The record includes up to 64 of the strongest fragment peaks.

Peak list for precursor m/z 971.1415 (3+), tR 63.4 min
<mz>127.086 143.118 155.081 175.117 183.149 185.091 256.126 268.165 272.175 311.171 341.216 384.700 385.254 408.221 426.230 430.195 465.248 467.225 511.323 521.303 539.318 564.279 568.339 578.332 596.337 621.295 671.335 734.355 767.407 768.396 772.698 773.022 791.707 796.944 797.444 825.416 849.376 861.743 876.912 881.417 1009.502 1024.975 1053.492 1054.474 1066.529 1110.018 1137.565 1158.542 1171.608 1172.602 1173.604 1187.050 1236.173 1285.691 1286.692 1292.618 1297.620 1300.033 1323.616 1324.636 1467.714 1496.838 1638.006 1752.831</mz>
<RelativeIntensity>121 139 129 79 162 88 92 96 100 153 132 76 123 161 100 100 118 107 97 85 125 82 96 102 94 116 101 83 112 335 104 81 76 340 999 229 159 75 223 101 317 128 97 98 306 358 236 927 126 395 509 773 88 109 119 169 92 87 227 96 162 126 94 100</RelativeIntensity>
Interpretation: GLTGPIGPP[Oxidation]GP[Oxidation]AGAP[Oxidation]GDKGEAGPSGPP[Oxidation]GPTGAR [0.35]
Identified fragments: 127.086 GP-28 internal, 143.118 a(2), 155.081 GP internal, 175.117 y(1), 185.091 P[Oxidation]A internal, 256.126 TGP internal, 268.165 GPI internal, 311.171 b(4)-18, 384.700 y(8)(2+), 408.221 b(5)-18, 426.230 b(5), 511.323 a(6), 521.303 b(6)-18, 539.318 b(6), 568.339 a(7), 578.332 b(7)-18, 596.337 b(7), 671.335 y(7), 768.396 y(8), 825.416 y(9), 1009.502 y(11), 1024.975 y(23)(2+), 1053.492 y(24)(2+), 1066.529 y(12), 1110.018 y(25)(2+), 1137.565 y(13), 1158.542 y(26)(2+), 1187.050 y(27)(2+), 1323.616 y(15), 1324.636 b(31)-18(2+)

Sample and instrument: Digestion was done with trypsin. Acquisition was done on LTQ Orbitrap Velos.